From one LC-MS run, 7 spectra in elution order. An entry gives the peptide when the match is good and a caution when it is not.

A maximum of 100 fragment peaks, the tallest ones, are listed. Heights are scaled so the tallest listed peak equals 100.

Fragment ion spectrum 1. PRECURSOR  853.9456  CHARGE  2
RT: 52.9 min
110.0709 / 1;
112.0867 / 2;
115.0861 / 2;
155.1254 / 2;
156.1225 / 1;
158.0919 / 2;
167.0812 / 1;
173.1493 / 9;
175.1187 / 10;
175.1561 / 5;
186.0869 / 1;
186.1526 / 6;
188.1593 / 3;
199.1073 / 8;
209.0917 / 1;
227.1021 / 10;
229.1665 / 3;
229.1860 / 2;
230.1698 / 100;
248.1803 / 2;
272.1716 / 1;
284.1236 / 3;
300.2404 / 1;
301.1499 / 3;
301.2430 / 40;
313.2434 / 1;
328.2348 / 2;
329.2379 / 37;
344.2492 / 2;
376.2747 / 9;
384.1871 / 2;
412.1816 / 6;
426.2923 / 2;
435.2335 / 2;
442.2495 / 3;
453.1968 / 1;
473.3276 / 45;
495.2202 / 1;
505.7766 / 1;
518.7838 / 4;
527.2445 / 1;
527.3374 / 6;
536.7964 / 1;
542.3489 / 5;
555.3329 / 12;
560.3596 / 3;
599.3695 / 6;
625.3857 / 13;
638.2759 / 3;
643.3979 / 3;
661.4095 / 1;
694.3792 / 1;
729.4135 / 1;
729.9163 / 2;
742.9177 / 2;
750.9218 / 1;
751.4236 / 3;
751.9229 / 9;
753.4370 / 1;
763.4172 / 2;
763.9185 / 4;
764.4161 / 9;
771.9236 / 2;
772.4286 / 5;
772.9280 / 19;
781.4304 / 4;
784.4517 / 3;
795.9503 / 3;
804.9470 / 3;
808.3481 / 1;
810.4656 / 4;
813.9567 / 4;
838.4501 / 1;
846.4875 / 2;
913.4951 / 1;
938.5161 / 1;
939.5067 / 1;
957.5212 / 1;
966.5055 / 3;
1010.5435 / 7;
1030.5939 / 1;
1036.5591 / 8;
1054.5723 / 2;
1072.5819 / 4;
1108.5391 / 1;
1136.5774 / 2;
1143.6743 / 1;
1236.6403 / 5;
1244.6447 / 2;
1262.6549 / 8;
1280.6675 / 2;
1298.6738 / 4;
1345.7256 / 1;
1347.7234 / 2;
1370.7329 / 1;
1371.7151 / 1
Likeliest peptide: [TMT6plex]-VPEPEGQT[Phospho]SPK[TMT6plex] (tentative, 60%) / [TMT6plex]-VPEPEGQTS[Phospho]PK[TMT6plex] (doubtful, 35%)
Positional isomers that this scan does not fully resolve.
Fragment matches, taking the likeliest candidate:
230.1698	cleaved tag
473.3276	y(2)
301.2430	a(1)
329.2379	b(1)
555.3329	b(3)
376.2747	y(1)
527.3374	a(3)
412.1816	int(PEGQ)
542.3489	y(3)-H2O
781.4304	b(5)
284.1236	int(PEG)
804.9470	precursor-H3PO4(2+)
560.3596	y(3)
638.2759	int(PEPEGQ)
966.5055	b(7)
643.3979	y(4)-H3PO4
1136.5774	b(9)-H3PO4
1054.5723	y(8)-H3PO4
1280.6675	y(10)-H3PO4
426.2923	b(2)
763.4172	b(5)-H2O
753.4370	a(5)
453.1968	int(PEPE)
838.4501	b(6)
938.5161	a(7)
957.5212	y(7)-H3PO4

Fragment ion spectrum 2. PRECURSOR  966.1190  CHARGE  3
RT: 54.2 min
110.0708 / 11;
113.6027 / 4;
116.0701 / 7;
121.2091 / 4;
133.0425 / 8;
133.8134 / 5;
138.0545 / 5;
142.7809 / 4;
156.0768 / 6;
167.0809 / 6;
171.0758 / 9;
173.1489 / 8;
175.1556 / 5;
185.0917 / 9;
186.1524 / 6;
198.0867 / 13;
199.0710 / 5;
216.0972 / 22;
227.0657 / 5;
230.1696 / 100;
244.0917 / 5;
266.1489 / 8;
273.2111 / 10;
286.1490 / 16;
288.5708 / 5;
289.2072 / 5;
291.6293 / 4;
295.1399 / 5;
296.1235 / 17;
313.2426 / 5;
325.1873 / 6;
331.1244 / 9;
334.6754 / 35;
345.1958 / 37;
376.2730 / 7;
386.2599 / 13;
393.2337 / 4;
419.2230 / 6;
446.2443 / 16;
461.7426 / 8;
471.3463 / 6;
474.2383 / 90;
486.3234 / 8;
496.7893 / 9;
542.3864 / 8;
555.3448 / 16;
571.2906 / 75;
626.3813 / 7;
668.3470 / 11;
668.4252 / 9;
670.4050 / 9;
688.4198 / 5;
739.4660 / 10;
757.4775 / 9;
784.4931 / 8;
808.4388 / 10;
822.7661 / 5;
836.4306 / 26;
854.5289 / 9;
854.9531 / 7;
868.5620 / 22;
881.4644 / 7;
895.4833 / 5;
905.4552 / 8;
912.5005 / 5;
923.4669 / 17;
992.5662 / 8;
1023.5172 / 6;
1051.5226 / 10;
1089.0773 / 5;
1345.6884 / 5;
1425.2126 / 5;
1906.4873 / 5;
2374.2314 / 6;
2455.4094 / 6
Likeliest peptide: [TMT6plex]-DEPPPASQSTSQDC[Carbamidomethyl]SQALK[TMT6plex]QS[Phospho]P (fairly confident, 90%)
Calculated mass: 2895.3363 Da
Fragment matches:
230.1696	cleaved tag
474.2383	b(2)
571.2906	b(3)
345.1958	b(1)
836.4306	b(6)
923.4669	b(7)
446.2443	a(2)
668.3470	b(4)
808.4388	a(6)
1051.5226	b(8)
185.0917	y(2)-H3PO4
670.4050	y(4)-H3PO4
331.1244	int(SQD)
854.5289	y(6)-H3PO4
905.4552	b(7)-H2O
133.0425	Imm-C(cam)
542.3864	int(ALK[TMT6plex])
266.1489	int(PPA)
881.4644	y(5)
116.0701	y(1)

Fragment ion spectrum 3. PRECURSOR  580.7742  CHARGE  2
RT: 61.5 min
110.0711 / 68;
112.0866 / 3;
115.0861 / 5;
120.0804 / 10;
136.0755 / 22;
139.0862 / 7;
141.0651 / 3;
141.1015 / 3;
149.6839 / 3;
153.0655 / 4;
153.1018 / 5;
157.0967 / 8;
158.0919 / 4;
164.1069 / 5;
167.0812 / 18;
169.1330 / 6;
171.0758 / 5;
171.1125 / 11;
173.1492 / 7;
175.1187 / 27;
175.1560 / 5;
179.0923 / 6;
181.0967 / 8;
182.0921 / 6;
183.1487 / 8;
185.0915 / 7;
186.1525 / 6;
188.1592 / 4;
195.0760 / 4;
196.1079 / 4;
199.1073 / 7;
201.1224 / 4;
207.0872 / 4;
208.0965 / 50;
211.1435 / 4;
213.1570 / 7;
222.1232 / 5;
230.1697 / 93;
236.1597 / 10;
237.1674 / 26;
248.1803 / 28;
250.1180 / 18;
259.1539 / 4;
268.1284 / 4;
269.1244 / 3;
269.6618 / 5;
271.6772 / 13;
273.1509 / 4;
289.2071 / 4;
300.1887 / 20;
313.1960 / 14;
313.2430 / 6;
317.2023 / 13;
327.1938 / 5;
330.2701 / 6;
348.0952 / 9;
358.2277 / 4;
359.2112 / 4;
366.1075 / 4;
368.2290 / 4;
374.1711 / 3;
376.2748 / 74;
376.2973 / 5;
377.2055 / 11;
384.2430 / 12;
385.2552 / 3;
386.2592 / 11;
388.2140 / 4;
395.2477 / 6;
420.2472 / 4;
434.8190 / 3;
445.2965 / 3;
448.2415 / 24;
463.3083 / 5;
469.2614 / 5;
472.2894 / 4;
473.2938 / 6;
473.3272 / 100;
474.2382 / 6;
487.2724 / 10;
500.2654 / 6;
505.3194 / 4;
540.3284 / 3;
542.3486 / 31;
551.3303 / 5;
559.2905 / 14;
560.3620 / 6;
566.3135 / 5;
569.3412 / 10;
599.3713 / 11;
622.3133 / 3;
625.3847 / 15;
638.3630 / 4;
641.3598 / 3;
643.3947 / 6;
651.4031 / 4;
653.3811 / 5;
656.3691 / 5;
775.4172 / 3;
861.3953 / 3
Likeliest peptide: [TMT6plex]-M[Oxidation]AM[Oxidation]T[Phospho]LPR (fairly confident, 90%)
Calculated mass: 1159.5334 Da
Fragment matches:
230.1697	cleaved tag
175.1187	y(1)
448.2415	b(2)
384.2430	b(2)-CH4SO
377.2055	b(1)
368.2290	y(3)-NH3
158.0919	y(1)-NH3
420.2472	a(2)
385.2552	y(3)
112.0866	Imm-R-NH3

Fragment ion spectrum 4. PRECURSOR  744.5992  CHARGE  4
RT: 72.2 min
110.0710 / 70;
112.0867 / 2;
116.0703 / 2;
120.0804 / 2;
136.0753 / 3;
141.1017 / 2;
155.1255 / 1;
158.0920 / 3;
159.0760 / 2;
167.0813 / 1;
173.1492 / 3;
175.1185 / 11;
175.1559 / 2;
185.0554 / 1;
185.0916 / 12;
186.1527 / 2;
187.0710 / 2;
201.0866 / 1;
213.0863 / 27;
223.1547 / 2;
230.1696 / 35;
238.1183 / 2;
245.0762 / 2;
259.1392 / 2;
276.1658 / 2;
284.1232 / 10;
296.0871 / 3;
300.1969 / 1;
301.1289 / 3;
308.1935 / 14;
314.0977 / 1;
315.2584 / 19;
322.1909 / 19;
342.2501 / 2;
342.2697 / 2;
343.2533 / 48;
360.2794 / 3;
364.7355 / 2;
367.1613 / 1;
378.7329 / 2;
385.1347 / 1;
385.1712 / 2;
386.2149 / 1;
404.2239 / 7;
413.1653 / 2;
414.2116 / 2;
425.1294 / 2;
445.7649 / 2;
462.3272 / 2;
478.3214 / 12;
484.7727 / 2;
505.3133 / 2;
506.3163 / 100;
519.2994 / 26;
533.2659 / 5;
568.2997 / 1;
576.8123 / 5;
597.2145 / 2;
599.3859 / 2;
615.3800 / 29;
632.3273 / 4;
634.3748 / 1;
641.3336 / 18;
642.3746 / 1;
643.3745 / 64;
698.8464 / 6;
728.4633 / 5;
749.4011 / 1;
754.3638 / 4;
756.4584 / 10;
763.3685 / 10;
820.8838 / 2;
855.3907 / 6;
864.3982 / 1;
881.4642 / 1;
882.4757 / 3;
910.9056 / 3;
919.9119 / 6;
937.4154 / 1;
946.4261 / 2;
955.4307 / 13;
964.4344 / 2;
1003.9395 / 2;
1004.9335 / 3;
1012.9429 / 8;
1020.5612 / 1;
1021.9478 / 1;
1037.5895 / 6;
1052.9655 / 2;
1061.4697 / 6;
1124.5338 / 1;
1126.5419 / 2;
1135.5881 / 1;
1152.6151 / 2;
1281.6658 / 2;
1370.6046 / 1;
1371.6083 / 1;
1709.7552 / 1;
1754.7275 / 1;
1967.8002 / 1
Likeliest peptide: [TMT6plex]-IYHLPDAES[Phospho]DEDEDFK[TMT6plex]EQTR (confident, 99%)
Calculated mass: 2974.3639 Da
Fragment matches:
506.3163	b(2)
110.0710	Imm-H
643.3745	b(3)
343.2533	b(1)
230.1696	cleaved tag
615.3800	a(3)
213.0863	int(PD)
519.2994	y(6)(2+)
315.2584	a(1)
322.1909	b(3)(2+)
641.3336	y(8)(2+)
955.4307	y(14)-H3PO4(2+)
478.3214	a(2)
185.0916	int(PD-CO)
175.1185	y(1)
284.1232	int(PDA)
756.4584	b(4)
763.3685	y(10)(2+)
1012.9429	y(15)-H3PO4(2+)
404.2239	y(3)
698.8464	y(9)(2+)
855.3907	y(12)-H3PO4(2+)
1037.5895	y(6)
1061.4697	y(16)-H3PO4(2+)
919.9119	y(13)-H3PO4(2+)
728.4633	a(4)
576.8123	y(7)(2+)
533.2659	y(4)
632.3273	y(8)-H2O(2+)
754.3638	y(10)-H2O(2+)
136.0753	Imm-Y
158.0920	y(1)-NH3
301.1289	int(YH)
276.1658	y(2)
259.1392	y(2)-NH3
413.1653	int(PDAE)
378.7329	b(4)(2+)
820.8838	y(11)(2+)
484.7727	b(6)(2+)
445.7649	y(5)(2+)
159.0760	int(DA-CO)
120.0804	Imm-F
1281.6658	y(8)
112.0867	Imm-R-NH3
1152.6151	y(7)
245.0762	int(DE)
187.0710	int(DA)
414.2116	int(YHL)
386.2149	y(3)-H2O
568.2997	y(7)-NH3(2+)
1020.5612	y(6)-NH3
634.3748	int(FK[TMT6plex]E)
749.4011	int(EDFK[TMT6plex])
1135.5881	y(7)-NH3
201.0866	int(AE)

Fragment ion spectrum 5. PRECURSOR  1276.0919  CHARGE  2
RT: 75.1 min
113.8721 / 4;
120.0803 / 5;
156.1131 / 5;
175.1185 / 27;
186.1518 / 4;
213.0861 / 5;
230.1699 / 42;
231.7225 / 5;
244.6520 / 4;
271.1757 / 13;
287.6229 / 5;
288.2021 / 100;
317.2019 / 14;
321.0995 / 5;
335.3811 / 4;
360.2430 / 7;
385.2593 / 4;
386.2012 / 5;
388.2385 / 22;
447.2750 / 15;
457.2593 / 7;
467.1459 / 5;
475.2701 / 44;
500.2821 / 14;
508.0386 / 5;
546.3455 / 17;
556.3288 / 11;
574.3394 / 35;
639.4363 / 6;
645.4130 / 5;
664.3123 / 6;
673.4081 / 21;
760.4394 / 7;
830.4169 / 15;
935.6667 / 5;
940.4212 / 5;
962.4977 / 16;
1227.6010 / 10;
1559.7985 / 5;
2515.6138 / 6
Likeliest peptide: [TMT6plex]-SASVVSSDSISTSADNFS[Phospho]PDLR (confident, 98%)
Calculated mass: 2550.1690 Da
Fragment matches:
288.2021	y(2)
475.2701	b(3)
230.1699	cleaved tag
574.3394	b(4)
175.1185	y(1)
388.2385	b(2)
673.4081	b(5)
546.3455	a(4)
962.4977	b(8)
447.2750	a(3)
830.4169	y(7)-H3PO4
500.2821	y(4)
317.2019	b(1)
271.1757	y(2)-NH3
556.3288	b(4)-H2O
457.2593	b(3)-H2O
760.4394	b(6)
360.2430	a(2)
120.0803	Imm-F
213.0861	int(PD)
645.4130	a(5)
386.2012	y(3)-NH3

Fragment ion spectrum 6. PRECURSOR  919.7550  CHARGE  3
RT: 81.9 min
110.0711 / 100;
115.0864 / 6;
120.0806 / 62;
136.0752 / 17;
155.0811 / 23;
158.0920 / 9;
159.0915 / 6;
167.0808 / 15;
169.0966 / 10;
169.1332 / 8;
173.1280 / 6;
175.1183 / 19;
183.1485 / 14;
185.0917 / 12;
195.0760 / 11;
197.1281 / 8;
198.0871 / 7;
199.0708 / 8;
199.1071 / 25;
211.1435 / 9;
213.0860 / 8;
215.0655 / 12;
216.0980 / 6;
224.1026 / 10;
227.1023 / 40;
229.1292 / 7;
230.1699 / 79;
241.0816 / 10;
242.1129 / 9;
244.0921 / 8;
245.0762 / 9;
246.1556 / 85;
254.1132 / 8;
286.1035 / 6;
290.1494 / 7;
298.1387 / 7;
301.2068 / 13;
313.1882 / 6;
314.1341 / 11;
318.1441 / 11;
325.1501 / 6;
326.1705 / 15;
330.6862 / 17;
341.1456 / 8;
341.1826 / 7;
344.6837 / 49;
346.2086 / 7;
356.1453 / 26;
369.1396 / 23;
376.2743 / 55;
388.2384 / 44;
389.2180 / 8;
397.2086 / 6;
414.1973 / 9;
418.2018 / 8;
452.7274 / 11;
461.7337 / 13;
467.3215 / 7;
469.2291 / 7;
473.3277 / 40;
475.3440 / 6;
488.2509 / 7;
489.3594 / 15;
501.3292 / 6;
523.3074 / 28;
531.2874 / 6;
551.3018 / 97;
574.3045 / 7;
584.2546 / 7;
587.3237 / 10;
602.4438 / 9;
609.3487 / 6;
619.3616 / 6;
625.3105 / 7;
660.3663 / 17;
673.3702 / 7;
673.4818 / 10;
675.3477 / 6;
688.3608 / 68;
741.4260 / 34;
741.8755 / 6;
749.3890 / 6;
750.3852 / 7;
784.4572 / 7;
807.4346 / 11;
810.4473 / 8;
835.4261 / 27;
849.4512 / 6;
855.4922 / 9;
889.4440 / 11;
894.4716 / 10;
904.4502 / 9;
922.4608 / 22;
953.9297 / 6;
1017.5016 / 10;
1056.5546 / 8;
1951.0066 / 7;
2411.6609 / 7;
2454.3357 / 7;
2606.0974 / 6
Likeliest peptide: [TMT6plex]-ASYHFSPEELDENTS[Phospho]PLLGDAR (fairly confident, 95%)
Calculated mass: 2756.2534 Da
Fragment matches:
110.0711	Imm-H
551.3018	b(3)
246.1556	y(2)
230.1699	cleaved tag
688.3608	b(4)
120.0806	Imm-F
344.6837	b(4)(2+)
388.2384	b(2)
227.1023	int(PE)
741.4260	y(7)
523.3074	a(3)
835.4261	b(5)
356.1453	int(PEE)
199.1071	int(PE-CO)
922.4608	b(6)
175.1183	y(1)
136.0752	Imm-Y
660.3663	a(4)
167.0808	int(SP-H2O)
183.1485	int(PL-CO)
461.7337	b(6)(2+)
301.2068	b(1)
185.0917	int(SP)
807.4346	a(5)
452.7274	b(6)-H2O(2+)
314.1341	int(SPE)
894.4716	a(6)
245.0762	int(DE)
211.1435	int(PL)
158.0920	y(1)-NH3
904.4502	b(6)-H2O
418.2018	y(4)
810.4473	y(8)-H3PO4
244.0921	int(EN)
229.1292	y(2)-NH3
584.2546	int(PEELD)
198.0871	int(NT-H2O)
469.2291	int(PEEL)
216.0980	int(NT)
531.2874	y(5)

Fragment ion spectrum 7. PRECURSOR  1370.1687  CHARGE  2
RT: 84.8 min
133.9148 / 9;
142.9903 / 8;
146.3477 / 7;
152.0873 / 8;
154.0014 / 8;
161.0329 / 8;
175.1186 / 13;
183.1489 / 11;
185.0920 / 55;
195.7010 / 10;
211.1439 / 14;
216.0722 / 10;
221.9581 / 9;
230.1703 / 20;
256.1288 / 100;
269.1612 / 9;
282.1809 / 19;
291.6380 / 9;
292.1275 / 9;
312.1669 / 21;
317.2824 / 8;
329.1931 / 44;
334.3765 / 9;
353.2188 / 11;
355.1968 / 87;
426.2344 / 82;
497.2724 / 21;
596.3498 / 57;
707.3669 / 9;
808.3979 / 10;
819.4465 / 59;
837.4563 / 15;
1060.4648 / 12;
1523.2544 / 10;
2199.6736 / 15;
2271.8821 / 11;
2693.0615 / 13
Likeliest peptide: [Acetyl]-AAAVAAPLAAGGEEAAATTSVPGS[Phospho]PGLPGR (tentative, 45%) / [Acetyl]-AAAVAAPLAAGGEEAAATTS[Phospho]VPGSPGLPGR (doubtful, 25%) / [Acetyl]-AAAVAAPLAAGGEEAAATT[Phospho]SVPGSPGLPGR (doubtful, 10%) / [Acetyl]-AAAVAAPLAAGGEEAAAT[Phospho]TSVPGSPGLPGR (doubtful, 5%)
Positional isomers that this scan does not fully resolve.
Fragment matches, taking the likeliest candidate:
256.1288	b(3)
355.1968	b(4)
426.2344	b(5)
819.4465	y(9)-H3PO4
596.3498	y(6)
185.0920	b(2)
329.1931	y(3)
497.2724	b(6)
312.1669	y(3)-NH3
282.1809	int(APL)
211.1439	int(PL)
175.1186	y(1)
353.2188	int(AAPL)
183.1489	int(PL-CO)

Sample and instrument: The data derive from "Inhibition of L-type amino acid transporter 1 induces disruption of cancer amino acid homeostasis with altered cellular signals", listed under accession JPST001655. The specimen is from Homo sapiens. Sample conditions: material: biliary tract cancer cells; strain: KKU-100; time: 15 min; extract: Fe(III)-IMAC phosphopeptide enrichment. Protein digestion was performed with trypsin. Data acquired on Q Exactive.